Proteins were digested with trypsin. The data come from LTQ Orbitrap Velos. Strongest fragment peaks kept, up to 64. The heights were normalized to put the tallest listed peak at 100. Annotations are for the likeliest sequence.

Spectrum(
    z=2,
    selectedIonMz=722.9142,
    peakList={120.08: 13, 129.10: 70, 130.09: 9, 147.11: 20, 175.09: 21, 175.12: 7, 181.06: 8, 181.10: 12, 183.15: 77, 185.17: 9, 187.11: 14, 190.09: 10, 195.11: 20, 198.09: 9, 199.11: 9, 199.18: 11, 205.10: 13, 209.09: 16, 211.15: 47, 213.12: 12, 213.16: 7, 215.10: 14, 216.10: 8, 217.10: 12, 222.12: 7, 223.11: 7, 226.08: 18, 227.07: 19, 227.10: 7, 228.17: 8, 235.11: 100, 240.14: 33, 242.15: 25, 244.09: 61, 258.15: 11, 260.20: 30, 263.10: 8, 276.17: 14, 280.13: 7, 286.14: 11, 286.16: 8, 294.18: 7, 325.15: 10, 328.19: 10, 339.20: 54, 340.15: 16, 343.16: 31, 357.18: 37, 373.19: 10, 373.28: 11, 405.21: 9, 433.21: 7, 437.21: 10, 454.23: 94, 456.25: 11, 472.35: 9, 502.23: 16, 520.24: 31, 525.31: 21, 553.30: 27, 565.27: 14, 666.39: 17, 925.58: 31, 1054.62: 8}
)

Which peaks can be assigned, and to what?
a2 = 235.11; PLQD internal = 454.23; y1-H2O = 129.10; PLQ internal = 339.20; b6-NH3²⁺ = 357.18; y8 = 925.58; b4 = 520.24; QDV internal = 343.16; y2 = 260.20; PLQDV internal = 553.30; y1 = 147.11; PLQDVL internal = 666.39; b4-H2O = 502.23; F immonium = 120.08; LQDV internal = 456.25; y3 = 373.28; b3-H2O = 373.19; DVL internal = 328.19; FKE internal = 405.21; y4 = 472.35; y1-NH3 = 130.09; y9 = 1054.62; b2 = 263.10

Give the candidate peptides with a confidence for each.
DFKEPLQDVLLK (confident)

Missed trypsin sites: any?
Yes, 1: after K3.

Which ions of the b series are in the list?
b2 and b4.